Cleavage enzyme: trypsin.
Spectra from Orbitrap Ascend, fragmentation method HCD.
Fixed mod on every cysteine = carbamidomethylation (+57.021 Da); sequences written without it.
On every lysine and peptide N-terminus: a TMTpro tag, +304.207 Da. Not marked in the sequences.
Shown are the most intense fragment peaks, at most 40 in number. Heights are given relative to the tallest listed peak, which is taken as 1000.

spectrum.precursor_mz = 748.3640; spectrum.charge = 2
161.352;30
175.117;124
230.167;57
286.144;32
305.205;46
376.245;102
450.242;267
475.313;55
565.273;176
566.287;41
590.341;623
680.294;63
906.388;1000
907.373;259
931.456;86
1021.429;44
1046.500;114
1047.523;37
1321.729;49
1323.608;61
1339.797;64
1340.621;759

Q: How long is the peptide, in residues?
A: Residue count: 10.

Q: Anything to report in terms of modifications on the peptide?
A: None.

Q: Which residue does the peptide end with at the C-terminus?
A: Arginine, symbol R.

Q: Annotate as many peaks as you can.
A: 175.12 y(1), 450.24 y(3), 565.27 y(4), 680.29 y(5), 906.39 y(7), 1021.43 y(8), 376.25 b(1), 475.31 b(2), 590.34 b(3), 931.46 b(6), 1046.50 b(7), 286.14 y(2)-NH3

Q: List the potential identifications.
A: {"AVDPEDDFQR": "confident"}

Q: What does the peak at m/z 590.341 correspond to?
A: The peak at m/z 590.341 comes from b(3), that is, the first 3 residues (AVD), charge 1+.

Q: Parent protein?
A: Probable rRNA-processing protein EBP2 (EBNA1BP2, Q99848, Homo sapiens), residues 95 to 104.

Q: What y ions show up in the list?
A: y1, y3, y4, y5, y7 and y8.

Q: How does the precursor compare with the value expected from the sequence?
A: Taking 748.3710 as the calculated m/z, the error equals -9.4 ppm.